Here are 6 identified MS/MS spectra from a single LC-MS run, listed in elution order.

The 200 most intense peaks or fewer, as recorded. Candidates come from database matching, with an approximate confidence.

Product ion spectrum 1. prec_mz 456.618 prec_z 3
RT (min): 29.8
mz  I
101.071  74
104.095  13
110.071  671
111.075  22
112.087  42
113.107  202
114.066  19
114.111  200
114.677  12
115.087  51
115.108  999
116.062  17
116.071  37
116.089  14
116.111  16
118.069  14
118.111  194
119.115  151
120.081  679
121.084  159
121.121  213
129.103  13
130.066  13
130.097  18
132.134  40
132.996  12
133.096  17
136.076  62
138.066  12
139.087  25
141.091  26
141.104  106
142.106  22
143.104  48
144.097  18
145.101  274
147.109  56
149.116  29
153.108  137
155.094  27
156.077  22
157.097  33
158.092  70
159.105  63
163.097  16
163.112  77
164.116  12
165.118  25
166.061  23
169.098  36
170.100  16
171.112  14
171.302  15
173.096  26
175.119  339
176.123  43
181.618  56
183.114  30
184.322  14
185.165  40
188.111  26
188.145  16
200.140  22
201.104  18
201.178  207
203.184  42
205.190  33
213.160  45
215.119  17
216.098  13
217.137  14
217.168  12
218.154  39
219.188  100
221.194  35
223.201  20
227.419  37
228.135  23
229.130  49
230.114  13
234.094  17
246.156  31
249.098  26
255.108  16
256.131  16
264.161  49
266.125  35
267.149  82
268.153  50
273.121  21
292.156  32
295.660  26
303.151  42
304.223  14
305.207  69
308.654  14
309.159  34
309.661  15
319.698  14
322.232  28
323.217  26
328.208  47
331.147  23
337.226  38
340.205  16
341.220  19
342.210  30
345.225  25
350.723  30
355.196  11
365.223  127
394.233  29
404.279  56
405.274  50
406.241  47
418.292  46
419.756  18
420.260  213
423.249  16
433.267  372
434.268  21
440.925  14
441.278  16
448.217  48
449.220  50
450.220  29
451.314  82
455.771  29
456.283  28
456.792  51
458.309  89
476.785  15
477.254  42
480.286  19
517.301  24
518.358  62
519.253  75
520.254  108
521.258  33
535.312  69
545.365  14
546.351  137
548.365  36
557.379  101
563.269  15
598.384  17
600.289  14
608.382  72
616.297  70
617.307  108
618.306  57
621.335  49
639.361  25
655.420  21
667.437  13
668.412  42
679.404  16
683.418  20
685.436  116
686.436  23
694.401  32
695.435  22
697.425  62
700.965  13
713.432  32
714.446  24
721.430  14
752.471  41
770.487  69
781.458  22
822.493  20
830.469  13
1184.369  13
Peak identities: y(1) +R at 175.119, y(2) +A at 246.156, y(3) +V at 345.225, y(4) +I at 458.309, y(5) +V at 557.379, y(6) +Q at 685.436, y(7) +H at 822.493, b(1) +(itraq8)-Q at 433.267, b(2) +L at 546.351, b(3) +H at 683.418, b(3)^2 at 342.210, b(4)^2 +Q at 406.241, y(1)-NH3 at 158.092, y(2)-NH3 at 229.130, y(4)-NH3 at 441.278, y(6)-NH3 at 668.412, a(1) at 405.274, a(2) at 518.358, a(3) at 655.420, int. QVI at 341.220, Imm-Q at 101.071, Imm-H at 110.071, Imm-R-NH3 at 112.087, reporter at 113.107, reporter at 114.111, reporter at 115.108, reporter at 116.111, reporter at 118.111, reporter at 119.115, reporter at 121.121, Imm-H isotope at 111.075, y(1) isotope at 176.123, b(1) isotope at 434.268, y(6) isotope at 686.436
Peptide: (itraq8)-QLHQVIVAR
Match confidence: firm
Could also be: none

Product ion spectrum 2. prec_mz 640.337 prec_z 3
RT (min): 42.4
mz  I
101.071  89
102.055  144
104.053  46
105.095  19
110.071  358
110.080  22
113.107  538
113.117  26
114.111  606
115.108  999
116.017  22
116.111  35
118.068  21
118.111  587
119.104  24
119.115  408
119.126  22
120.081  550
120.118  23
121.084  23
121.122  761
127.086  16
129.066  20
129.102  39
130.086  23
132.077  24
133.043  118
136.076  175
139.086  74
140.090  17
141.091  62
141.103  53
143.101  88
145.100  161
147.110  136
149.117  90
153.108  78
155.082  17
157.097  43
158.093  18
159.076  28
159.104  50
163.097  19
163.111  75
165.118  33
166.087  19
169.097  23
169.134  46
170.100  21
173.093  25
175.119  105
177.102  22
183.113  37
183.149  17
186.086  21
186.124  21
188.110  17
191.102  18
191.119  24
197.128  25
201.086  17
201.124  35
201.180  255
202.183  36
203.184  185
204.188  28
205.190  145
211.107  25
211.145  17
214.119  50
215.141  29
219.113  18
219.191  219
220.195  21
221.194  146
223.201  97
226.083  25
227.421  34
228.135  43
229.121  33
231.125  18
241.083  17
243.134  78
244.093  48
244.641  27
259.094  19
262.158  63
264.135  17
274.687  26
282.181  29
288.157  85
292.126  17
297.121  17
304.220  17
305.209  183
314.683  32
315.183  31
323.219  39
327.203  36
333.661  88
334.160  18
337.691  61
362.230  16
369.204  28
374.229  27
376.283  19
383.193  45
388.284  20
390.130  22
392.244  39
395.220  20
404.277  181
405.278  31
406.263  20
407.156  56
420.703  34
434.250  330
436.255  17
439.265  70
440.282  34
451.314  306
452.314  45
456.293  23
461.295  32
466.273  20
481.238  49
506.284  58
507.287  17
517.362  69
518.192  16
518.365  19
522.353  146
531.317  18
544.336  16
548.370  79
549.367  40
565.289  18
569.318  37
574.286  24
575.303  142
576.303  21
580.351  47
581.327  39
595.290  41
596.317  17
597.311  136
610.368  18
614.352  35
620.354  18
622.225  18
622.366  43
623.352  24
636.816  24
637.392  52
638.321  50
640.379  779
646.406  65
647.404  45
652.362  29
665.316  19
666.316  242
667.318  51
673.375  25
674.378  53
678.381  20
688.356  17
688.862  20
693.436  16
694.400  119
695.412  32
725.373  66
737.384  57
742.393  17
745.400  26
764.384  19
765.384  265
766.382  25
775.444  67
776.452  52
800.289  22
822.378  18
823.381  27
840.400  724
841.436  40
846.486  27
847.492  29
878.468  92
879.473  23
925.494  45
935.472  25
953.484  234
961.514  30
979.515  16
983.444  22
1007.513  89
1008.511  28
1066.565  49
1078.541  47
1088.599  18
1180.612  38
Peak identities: y(1) +K(itraq8) at 451.314, y(2) +A at 522.353, y(4) +GN(deam) at 694.400, y(11)^2 at 764.384, b(1) +(itraq8)-S at 392.244, b(2) +N at 506.284, b(3) +C(cam) at 666.316, b(4) +V at 765.384, b(5) +L at 878.468, b(6) +E at 1007.513, b(7) +A at 1078.541, y(3)-NH3 at 620.354, a(3) at 638.321, a(4) at 737.384, a(6) at 979.515, Imm-E at 102.055, Imm-C(cam) at 133.043, whole tag at 305.209, reporter at 113.107, reporter at 113.117, reporter at 114.111, reporter at 115.108, reporter at 116.111, reporter at 118.111, reporter at 119.104, reporter at 119.115, reporter at 120.118, reporter at 121.122, y(1) isotope at 452.314, b(2) isotope at 507.287, b(3) isotope at 667.318, b(4) isotope at 766.382, b(5) isotope at 879.473, b(6) isotope at 1008.511
Peptide: (itraq8)-SNC(cam)VLEAFGN(deam)AK(itraq8)
Match confidence: firm
Could also be: none

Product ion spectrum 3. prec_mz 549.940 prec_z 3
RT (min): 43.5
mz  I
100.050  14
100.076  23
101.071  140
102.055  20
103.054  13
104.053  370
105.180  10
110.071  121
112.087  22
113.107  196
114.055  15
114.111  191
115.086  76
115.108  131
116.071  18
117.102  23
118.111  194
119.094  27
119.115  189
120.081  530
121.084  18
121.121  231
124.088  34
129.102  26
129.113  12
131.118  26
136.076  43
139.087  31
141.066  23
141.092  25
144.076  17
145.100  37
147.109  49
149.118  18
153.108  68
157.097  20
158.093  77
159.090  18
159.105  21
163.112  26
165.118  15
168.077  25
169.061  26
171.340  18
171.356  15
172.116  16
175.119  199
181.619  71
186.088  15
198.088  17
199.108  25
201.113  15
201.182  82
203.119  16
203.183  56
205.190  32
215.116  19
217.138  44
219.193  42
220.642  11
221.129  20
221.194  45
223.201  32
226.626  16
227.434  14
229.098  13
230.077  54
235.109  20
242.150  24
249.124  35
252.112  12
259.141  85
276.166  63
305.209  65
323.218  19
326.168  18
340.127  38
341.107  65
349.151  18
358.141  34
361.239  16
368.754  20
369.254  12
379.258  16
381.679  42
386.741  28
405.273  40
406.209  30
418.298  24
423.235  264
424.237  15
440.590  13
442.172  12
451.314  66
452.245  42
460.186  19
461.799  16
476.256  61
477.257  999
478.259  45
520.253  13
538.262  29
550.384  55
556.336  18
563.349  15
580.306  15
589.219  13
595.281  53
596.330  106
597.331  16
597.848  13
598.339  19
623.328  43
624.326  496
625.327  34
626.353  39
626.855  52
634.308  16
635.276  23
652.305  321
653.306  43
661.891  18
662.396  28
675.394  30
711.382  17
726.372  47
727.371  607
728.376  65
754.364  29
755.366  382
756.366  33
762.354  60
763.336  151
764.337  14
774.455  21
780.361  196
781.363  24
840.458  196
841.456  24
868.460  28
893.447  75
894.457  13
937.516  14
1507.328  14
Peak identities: y(1) +R at 175.119, y(2) +T at 276.166, y(3) +F at 423.235, y(4) +D at 538.262, y(5) +G at 595.281, y(6) +G at 652.305, y(7) +Q at 780.361, y(8) +I at 893.447, b(1) +(itraq8)-D(cam) at 477.257, b(2) +F at 624.326, b(3) +M at 755.366, b(4) +I at 868.460, y(1)-NH3 at 158.093, y(2)-NH3 at 259.141, y(3)-NH3 at 406.209, y(3)-H2O^2 at 203.119, y(4)-H2O at 520.253, y(6)-NH3 at 635.276, y(7)-H2O at 762.354, y(7)-NH3 at 763.336, y(7)-H2O^2 at 381.679, a(2) at 596.330, a(3) at 727.371, a(4) at 840.458, int. QG at 186.088, int. FT-CO at 221.129, int. GGD at 230.077, int. IQ at 242.150, int. FT at 249.124, Imm-Q at 101.071, Imm-M at 104.053, Imm-R-NH3 at 112.087, Imm-R at 129.113, reporter at 113.107, reporter at 114.111, reporter at 115.108, reporter at 117.102, reporter at 118.111, reporter at 119.115, reporter at 121.121, y(3) isotope at 424.237, b(1) isotope at 478.259, a(2) isotope at 597.331, b(2) isotope at 625.327, y(6) isotope at 653.306, a(3) isotope at 728.376, b(3) isotope at 756.366, y(7)-NH3 isotope at 764.337, y(7) isotope at 781.363, a(4) isotope at 841.456, y(8) isotope at 894.457
Peptide: (itraq8)-D(cam)FMIQGGDFTR
Match confidence: good
Could also be: none

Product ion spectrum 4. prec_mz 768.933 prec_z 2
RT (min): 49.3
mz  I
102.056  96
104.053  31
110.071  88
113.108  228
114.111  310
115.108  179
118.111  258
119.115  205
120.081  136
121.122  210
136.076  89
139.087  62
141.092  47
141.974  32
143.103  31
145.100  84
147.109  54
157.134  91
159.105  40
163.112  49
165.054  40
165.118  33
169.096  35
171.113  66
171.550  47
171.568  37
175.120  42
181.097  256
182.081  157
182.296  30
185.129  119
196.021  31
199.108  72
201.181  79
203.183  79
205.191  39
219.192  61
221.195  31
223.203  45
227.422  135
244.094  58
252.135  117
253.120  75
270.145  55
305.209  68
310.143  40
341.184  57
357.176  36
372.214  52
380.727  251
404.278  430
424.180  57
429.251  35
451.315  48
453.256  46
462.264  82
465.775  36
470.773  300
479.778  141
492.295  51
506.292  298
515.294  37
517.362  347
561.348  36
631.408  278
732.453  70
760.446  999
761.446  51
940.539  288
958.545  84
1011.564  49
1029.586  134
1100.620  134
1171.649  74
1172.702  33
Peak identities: y(1) +Y at 182.081, y(2) +A at 253.120, b(1) +(itraq8)-V at 404.278, b(2) +I at 517.362, b(3) +N at 631.408, b(4) +E at 760.446, b(6) +PT at 958.545, b(7) +A at 1029.586, b(8) +A at 1100.620, b(9) +A at 1171.649, b(6)-H2O at 940.539, b(7)-H2O at 1011.564, a(4) at 732.453, int. AL-CO at 157.134, int. PT-CO at 171.113, int. PT-H2O at 181.097, int. AL at 185.129, int. PT at 199.108, int. PTA-H2O at 252.135, int. PTA at 270.145, int. INE at 357.176, Imm-E at 102.056, Imm-Y at 136.076, whole tag at 305.209, reporter at 113.108, reporter at 114.111, reporter at 115.108, reporter at 118.111, reporter at 119.115, reporter at 121.122, b(4) isotope at 761.446
Peptide: (itraq8)-VINEPTAAALAY
Match confidence: firm
Could also be: none

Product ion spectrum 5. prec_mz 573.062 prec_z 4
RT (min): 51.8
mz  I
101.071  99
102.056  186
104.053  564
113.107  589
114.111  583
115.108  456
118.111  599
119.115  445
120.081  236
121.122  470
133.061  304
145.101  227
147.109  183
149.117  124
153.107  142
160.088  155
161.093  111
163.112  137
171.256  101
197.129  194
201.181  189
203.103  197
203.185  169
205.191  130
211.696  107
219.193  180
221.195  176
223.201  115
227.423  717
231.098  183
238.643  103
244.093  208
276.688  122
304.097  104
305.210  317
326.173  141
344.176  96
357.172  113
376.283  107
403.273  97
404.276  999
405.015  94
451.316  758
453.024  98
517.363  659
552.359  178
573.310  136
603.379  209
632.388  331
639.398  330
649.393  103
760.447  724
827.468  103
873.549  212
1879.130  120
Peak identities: y(1) +K(itraq8) at 451.316, y(2) +T at 552.359, y(2)^2 at 276.688, y(3) +S at 639.398, y(5) +GM at 827.468, b(1) +(itraq8)-V at 404.276, b(2) +I at 517.363, b(3) +N(deam) at 632.388, b(4) +Q at 760.447, b(5) +I at 873.549, a(1) at 376.283, int. TE-CO at 203.103, int. TE at 231.098, int. N(deam)Q at 244.093, int. MDG at 304.097, int. IN(deam)Q at 357.172, Imm-Q at 101.071, Imm-E at 102.056, Imm-M at 104.053, whole tag at 305.210, reporter at 113.107, reporter at 114.111, reporter at 115.108, reporter at 118.111, reporter at 119.115, reporter at 121.122
Peptide: (itraq8)-VIN(deam)QILTEMDGMSTK(itraq8)
Match confidence: firm
Could also be: none

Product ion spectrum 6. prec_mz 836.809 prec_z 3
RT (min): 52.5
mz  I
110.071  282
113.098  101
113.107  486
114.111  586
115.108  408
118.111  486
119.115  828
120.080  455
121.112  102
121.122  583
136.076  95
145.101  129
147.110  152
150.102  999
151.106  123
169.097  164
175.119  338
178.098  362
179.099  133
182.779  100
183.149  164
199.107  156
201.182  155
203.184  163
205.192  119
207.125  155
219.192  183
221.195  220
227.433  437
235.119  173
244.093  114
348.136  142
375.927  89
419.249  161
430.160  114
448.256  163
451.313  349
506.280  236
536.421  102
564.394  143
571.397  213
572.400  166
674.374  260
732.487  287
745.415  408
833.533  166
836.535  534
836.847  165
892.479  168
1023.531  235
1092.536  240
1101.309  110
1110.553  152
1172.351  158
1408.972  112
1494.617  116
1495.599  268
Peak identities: y(1) +K(itraq8) at 451.313, y(2) +L at 564.394, y(4) +PA at 732.487, y(5) +T at 833.533, b(1) +(itraq8)-N at 419.249, b(2) +S at 506.280, b(4) +PA at 674.374, b(5) +A at 745.415, b(6) +F at 892.479, b(7) +M at 1023.531, b(8) +S at 1110.553, b(8)-H2O at 1092.536, reporter at 113.107, reporter at 114.111, reporter at 115.108, reporter at 118.111, reporter at 119.115, reporter at 121.112, reporter at 121.122
Peptide: (itraq8)-NSPAAFMSPPIGTVTPALK(itraq8) isolated at M+1
Match confidence: firm
Could also be: none

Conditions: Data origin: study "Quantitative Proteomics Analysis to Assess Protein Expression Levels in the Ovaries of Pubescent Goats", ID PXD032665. The sample derives from Capra hircus. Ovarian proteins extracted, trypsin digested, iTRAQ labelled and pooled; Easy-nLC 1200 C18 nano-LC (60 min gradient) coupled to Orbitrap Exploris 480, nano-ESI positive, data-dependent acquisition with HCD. Experimental condition: strain: Anhui white goat; material: ovary; itraq mix: prepubertal and pubertal ovaries. enzyme=trypsin.